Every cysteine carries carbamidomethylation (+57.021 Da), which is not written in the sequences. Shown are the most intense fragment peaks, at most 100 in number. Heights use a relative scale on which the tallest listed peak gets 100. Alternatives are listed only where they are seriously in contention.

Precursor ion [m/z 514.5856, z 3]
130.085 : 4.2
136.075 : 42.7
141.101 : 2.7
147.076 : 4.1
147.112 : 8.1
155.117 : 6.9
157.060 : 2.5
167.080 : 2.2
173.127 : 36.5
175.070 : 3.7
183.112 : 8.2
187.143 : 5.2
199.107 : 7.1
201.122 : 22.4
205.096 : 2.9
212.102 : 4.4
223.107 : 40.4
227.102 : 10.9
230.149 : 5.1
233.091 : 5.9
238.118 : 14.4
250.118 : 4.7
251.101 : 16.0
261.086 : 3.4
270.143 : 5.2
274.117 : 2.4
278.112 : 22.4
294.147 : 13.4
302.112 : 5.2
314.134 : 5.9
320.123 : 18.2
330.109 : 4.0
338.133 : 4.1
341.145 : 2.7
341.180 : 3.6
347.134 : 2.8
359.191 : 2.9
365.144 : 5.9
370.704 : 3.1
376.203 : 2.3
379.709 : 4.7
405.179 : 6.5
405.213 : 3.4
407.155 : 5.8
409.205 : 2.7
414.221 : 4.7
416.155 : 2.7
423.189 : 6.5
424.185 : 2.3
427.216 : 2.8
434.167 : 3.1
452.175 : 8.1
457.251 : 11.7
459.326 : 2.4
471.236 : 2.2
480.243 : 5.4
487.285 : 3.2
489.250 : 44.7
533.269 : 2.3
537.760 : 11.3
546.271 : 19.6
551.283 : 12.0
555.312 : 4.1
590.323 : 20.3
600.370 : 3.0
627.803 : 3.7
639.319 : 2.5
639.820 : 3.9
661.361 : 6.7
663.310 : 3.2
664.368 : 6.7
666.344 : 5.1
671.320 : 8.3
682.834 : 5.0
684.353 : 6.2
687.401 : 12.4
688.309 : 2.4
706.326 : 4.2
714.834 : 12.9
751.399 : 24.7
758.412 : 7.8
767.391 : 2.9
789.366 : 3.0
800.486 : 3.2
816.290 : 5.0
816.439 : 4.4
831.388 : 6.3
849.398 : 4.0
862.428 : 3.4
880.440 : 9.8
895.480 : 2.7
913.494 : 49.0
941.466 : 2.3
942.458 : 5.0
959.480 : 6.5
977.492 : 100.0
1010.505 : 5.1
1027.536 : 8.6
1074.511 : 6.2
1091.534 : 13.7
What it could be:
1) LSSYNPESLKEM(ox)K (99%)
Precursor error: -6.0 ppm; Explained intensity: 81%; Source protein: Enoyl-CoA hydratase/isomerase (Fjoh_0598, A5FME3); Position in protein: 203-215; Protein's organism: Flavobacterium johnsoniae
Matched peaks: 130.085 -> y(1)-NH3; 136.075 -> imm. Y; 147.076 -> internal-SS-CO; 147.112 -> y(1); 157.060 -> internal-SS-H2O; 173.127 -> a(2); 175.070 -> internal-SS; 183.112 -> b(2)-H2O; 199.107 -> internal-PE-CO; 201.122 -> b(2); 212.102 -> internal-NP; 223.107 -> internal-SY-CO; 227.102 -> internal-PE; 230.149 -> y(2)-CH4SO; 233.091 -> internal-SY-H2O; 250.118 -> internal-YN-CO; 251.101 -> internal-SY; 270.143 -> b(3)-H2O; 278.112 -> internal-YN; 294.147 -> y(2); 314.134 -> internal-PES; 320.123 -> internal-SSY-H2O; 338.133 -> internal-SSY; 341.145 -> internal-NPE; 347.134 -> internal-SYN-H2O; 359.191 -> y(3)-CH4SO; 365.144 -> internal-SYN; 376.203 -> y(6) 2+; 405.179 -> y(3)-H2O; 423.189 -> y(3); 427.216 -> internal-PESL; 452.175 -> internal-SSYN; 457.251 -> y(8)-CH4SO 2+; 480.243 -> y(8)-H2O 2+; 487.285 -> y(4)-CH4SO; 489.250 -> y(8) 2+; 533.269 -> y(4)-H2O; 537.760 -> y(9)-NH3 2+; 546.271 -> y(9) 2+; 551.283 -> y(4); 555.312 -> internal-PESLK; 600.370 -> y(5)-CH4SO; 627.803 -> y(10) 2+; 639.319 -> y(11)-CH4SO 2+; 664.368 -> y(5); 671.320 -> y(11) 2+; 682.834 -> y(12)-CH4SO 2+; 684.353 -> internal-PESLKE; 687.401 -> y(6)-CH4SO; 706.326 -> y(12)-NH3 2+; 714.834 -> y(12) 2+; 751.399 -> y(6); 816.439 -> y(7)-CH4SO; 862.428 -> y(7)-H2O; 880.440 -> y(7); 913.494 -> y(8)-CH4SO; 959.480 -> y(8)-H2O; 977.492 -> y(8); 1027.536 -> y(9)-CH4SO; 1074.511 -> y(9)-NH3; 1091.534 -> y(9)

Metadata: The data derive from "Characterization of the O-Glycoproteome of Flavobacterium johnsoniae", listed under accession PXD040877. The biological source of the sample is Flavobacterium johnsoniae UW101. Recorded for this sample: strain: UW101; material: soluble fraction; extract: SDS-PAGE gel bands, trypsin digest. Cleaved with trypsin. The peptides were measured on Orbitrap Fusion Lumos.